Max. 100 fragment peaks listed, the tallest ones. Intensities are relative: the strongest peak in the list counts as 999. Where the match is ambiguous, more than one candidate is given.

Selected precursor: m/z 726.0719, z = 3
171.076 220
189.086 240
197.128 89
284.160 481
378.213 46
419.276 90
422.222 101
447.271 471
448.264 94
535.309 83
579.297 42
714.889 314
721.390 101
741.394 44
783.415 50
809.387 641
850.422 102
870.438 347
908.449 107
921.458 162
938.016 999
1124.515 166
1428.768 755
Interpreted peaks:
y4	422.22
y5 +L	535.31
y6 +W	721.39
y7 +E	850.42
y8 +A	921.46
y13	1428.77
y13^2+	714.89
y14^2+ +H	783.42
y17^2+ +PVI	938.02
b2 +ST	189.09
b2-H2O	171.08
b3-H2O	284.16
internal PV	197.13
internal PVIH	447.27
Assignment: STLPVIHPPVTLAEWLSSTK (confidence 90%)
Mods: none
Formula: C101H162N24O29
Precursor error: -0.0 ppm
Explained intensity: 73%
Bonds covered: 9 of 19
Organism: Pseudomonas putida
Neutral mass: 2175.194 Da
Order taken from the database: S1-T2, P4-I6, P8-L12, S17-K20
Likely also present: AAKPEMIELADTVTEMGMLK [z=3] - y5 579.30, b7 741.39, y7 809.39, b8 870.44, y8 908.45

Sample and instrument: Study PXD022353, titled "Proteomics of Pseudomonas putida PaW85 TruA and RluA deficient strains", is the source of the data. Material from Pseudomonas putida KT2440 was analysed. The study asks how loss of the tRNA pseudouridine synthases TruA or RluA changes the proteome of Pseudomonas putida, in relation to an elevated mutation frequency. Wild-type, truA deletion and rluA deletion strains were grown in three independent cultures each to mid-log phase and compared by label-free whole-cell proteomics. Sample details: strain: PaW85 (KT2440 isogenic); material: whole cells; genotype: truA deletion; medium: M9 glucose + casamino acids; time: mid-log phase. Proteolytic enzyme: trypsin. The instrument in this experiment was LTQ Orbitrap XL.